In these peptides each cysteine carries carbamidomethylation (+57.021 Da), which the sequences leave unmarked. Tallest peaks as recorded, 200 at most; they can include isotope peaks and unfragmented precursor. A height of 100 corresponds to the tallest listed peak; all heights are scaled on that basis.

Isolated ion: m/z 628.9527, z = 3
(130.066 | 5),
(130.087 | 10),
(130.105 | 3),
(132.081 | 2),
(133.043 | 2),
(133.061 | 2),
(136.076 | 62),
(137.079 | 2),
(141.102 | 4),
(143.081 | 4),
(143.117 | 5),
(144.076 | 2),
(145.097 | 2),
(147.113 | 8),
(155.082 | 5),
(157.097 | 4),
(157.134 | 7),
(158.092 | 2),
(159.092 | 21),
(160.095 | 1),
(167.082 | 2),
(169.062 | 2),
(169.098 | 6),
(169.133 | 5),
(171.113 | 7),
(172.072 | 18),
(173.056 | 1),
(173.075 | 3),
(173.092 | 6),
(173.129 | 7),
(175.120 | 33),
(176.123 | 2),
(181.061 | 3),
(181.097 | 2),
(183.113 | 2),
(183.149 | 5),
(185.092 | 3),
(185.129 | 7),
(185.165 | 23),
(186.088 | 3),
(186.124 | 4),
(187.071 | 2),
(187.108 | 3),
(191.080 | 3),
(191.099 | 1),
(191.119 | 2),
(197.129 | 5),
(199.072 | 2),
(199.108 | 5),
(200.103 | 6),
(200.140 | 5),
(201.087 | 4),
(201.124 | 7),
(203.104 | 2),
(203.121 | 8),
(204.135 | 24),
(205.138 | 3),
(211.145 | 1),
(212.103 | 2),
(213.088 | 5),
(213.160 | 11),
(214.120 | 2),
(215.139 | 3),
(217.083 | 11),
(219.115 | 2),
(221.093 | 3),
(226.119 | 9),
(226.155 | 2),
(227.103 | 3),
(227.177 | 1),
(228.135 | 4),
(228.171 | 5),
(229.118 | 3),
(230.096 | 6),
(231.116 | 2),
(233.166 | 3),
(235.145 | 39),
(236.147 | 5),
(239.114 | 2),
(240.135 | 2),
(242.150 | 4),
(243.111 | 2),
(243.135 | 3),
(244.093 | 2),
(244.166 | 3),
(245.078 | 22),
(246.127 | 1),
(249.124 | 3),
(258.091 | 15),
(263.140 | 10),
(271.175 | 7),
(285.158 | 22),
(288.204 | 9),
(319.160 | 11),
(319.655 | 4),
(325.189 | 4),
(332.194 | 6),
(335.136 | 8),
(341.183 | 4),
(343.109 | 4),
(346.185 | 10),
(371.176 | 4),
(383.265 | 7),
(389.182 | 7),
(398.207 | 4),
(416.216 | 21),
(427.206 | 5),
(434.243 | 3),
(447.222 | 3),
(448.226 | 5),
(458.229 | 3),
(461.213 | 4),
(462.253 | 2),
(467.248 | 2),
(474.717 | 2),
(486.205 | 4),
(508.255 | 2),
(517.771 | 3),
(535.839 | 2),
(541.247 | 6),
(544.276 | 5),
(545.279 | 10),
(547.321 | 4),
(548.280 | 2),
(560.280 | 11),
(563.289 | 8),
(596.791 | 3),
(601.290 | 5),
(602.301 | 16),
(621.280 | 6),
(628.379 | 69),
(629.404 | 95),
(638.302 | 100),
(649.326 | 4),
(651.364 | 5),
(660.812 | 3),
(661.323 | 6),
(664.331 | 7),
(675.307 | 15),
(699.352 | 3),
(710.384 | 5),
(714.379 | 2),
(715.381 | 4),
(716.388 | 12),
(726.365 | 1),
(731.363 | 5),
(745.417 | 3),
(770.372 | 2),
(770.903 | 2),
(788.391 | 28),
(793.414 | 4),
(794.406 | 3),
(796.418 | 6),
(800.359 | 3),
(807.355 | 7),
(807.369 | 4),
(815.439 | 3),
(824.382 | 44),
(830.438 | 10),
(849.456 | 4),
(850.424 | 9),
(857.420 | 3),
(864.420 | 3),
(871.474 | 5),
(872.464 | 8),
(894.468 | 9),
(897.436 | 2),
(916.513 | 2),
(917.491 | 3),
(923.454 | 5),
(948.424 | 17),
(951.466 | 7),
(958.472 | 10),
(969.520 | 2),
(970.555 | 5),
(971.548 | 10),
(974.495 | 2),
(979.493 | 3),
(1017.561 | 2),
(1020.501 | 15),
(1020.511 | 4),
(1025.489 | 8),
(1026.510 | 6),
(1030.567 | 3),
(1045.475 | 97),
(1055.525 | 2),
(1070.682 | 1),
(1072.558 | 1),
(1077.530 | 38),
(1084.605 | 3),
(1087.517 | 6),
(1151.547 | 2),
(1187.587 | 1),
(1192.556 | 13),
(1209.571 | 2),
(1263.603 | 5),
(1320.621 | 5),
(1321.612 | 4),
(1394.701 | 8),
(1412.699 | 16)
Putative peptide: VYGNMGADGPVWPNHDR
Probability: 0.99
Modified residues: none
Molecular formula: C82H117N25O25S
Mass error: -0.6 ppm
Backbone bonds with an ion: 12 of 16
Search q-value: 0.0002
From protein: General stress protein 69 (yhdN5, A0ABY3Z0L2)
Protein's organism: Streptomyces rimosus
Neutral mass: 1883.836 Da
Order not fixed by the main ion series: V1-Y2, G3-M5, H15-D16
Assignments: imm. Y at 136.076, imm. Y iso1 at 137.079, y1-NH3 at 158.092, imm. W at 159.092, imm. W iso1 at 160.095, y1 at 175.120, y1 iso1 at 176.123, a2 at 235.145, a2 iso1 at 236.147, GAD internal at 244.093, b2 at 263.140, y5²⁺ at 319.655, YGN internal at 335.136, y3 at 427.206, y4 at 541.247, y5-NH3 at 621.280, y5 at 638.302, y12²⁺ at 660.812, PVWPNH internal at 731.363, y6-NH3 at 807.355, y6 at 824.382, y7 at 923.454, y8 at 1020.501, y9 at 1077.530, y10 at 1192.556, y11 at 1263.603, y12 at 1320.621

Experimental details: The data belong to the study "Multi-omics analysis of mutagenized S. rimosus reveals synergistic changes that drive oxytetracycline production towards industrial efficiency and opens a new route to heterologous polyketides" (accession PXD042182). Species sampled: Streptomyces rimosus subsp. rimosus. The enzyme used for digestion was trypsin. Instrument of acquisition: Q Exactive HF. Fragment m/z values are singly charged equivalents where a charge could be assigned, and as recorded otherwise.